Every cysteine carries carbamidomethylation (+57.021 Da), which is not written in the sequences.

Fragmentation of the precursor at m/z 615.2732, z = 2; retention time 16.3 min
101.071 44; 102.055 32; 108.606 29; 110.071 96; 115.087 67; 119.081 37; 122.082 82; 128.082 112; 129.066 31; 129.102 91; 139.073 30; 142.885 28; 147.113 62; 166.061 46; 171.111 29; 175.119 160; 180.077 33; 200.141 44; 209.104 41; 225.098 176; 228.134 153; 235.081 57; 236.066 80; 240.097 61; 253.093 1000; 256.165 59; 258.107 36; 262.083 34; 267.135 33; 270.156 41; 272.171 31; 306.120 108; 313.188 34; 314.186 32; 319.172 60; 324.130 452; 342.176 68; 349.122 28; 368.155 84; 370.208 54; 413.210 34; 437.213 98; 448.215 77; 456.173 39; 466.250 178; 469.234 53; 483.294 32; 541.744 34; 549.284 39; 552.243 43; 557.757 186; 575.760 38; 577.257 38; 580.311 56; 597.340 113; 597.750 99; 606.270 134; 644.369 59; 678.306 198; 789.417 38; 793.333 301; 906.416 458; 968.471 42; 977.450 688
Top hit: DHALDTEEGSR - very strong
Modified residues: none
Molecular formula: C48H76N16O22
Bond coverage: 9 of 10
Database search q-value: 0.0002
Observed mass: 1228.532 Da
Annotation:
y1	175.119
y3	319.172
y4	448.215
y5	577.257
y6	678.306
y7	793.333
y8	906.416
y9	977.450
y10 2+	557.757
b2	253.093
b3	324.130
b4	437.213
b5	552.243
b2-H2O	235.081
b3-H2O	306.120
a2	225.098
precursor-H2O 2+	606.270
internal HA	209.104
imm. E	102.055
imm. H	110.071

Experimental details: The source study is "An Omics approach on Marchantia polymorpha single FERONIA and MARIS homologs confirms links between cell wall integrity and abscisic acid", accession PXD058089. Sample organism: Marchantia polymorpha. Proteins were cut into peptides with trypsin. Instrument and fragmentation method: Q Exactive Plus, HCD.